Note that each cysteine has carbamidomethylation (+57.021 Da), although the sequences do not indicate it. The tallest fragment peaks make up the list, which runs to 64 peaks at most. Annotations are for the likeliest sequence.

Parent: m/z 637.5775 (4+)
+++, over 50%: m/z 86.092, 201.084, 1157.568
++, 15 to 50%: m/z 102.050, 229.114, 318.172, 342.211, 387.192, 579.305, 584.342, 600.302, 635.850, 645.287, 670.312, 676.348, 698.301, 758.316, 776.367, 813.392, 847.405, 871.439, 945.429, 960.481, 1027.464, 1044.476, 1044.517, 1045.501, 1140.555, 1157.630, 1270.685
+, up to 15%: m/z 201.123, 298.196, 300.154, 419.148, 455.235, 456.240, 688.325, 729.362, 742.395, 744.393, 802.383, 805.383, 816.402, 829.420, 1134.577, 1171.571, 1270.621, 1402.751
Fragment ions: 318.172 = y3 +VEA, 945.429 = b8, 1044.476 = b9 +V, 1157.568 = b10 +L, 201.084 = y2-H2O, 300.154 = y3-H2O, 670.312 = b6-NH3, 1027.464 = b9-NH3, 1140.555 = b10-NH3
Best match: SEKIDNEEVLIMSESDILAIVEA (about even)
Observed mass: 2546.281 Da

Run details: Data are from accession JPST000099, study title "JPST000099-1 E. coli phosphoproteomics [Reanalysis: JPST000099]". This one is from Escherichia coli. Experimental condition: extract: phosphopeptide enrichment. Protease for the digest: trypsin. These spectra were measured on TripleTOF 5600.